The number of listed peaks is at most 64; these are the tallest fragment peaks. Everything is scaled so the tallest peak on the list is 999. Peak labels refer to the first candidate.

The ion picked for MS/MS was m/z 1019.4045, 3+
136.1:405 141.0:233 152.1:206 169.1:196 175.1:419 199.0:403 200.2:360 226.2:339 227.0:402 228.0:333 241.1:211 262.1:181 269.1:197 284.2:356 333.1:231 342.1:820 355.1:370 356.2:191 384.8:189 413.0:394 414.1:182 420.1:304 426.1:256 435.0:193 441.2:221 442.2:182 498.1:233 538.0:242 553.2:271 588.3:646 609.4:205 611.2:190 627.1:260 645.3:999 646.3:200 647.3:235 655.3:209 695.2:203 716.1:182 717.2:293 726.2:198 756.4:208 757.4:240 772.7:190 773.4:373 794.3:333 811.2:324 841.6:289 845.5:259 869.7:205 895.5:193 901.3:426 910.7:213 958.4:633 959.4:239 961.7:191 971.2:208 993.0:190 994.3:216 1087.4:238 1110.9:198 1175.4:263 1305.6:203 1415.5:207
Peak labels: 175.1 -> y1 | 262.1 -> y2 | 333.1 -> y3 | 420.1 -> y4 | 588.3 -> y6 | 645.3 -> y7 | 773.4 -> y8 | 901.3 -> y10 | 958.4 -> y11 | 1087.4 -> y12 | 757.4 -> y16^2 | 1415.5 -> b14 | 993.0 -> y22-H3PO4^2 | 241.1 -> b2-H2O | 756.4 -> b7 or y8-NH3 | 772.7 -> b15^2 or y17-H3PO4^2 | 646.3 -> y7 13C | 959.4 -> y11 13C
Assignment: EEPEDVGM[+15.9949]APGEASQGS[+79.9663]DSEGGAQGPASASR
Posterior probability: 45%
Alternatives: EEPEDVGM[+15.9949]APGEASQGSDS[+79.9663]EGGAQGPASASR (30%); EEPEDVGM[+15.9949]APGEAS[+79.9663]QGSDSEGGAQGPASASR (20%)
These differ only in where the modification sits.
Organism: Mus musculus

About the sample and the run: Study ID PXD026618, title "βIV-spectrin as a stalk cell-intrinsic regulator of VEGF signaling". This sample is of Mus musculus origin. Sample details: material: endothelial cells; extract: phosphopeptide enrichment, TiO2. Source instrument: Orbitrap Fusion Lumos. Fragments were measured at unit resolution, so match them within 0.5 m/z.